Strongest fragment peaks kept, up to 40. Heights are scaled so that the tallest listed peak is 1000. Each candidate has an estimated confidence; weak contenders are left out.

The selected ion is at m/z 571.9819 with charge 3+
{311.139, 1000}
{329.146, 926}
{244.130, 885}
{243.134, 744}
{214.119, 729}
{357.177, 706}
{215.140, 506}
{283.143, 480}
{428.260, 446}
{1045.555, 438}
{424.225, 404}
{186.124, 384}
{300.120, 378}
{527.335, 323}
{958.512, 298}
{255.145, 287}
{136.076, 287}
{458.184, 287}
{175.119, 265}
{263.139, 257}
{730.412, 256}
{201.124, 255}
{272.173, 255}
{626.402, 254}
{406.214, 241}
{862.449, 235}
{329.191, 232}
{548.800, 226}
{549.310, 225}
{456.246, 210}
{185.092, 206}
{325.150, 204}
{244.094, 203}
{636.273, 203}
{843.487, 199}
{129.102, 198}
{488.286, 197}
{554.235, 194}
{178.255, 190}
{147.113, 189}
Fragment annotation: 175.119 = y1, 272.173 = y2, 329.191 = y3, 428.260 = y4, 527.335 = y5, 626.402 = y6, 862.449 = b9, 255.145 = y2-NH3
Proposed peptide: ILPHTGAGDPEVVVGPR
How sure: very likely
Molecular formula: C76H124N22O23; Theoretical neutral mass: 1712.9210 Da; Precursor error: +1.7 ppm; Explained intensity: 16%; Cleavages seen: 7 of 16

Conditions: Organism(s): Moorella thermoacetica ATCC 39073. Conditions of this sample: strain: ATCC 39073. Proteins were digested with trypsin. The measurements used Orbitrap Fusion Lumos as the mass spectrometer and HCD for fragmentation.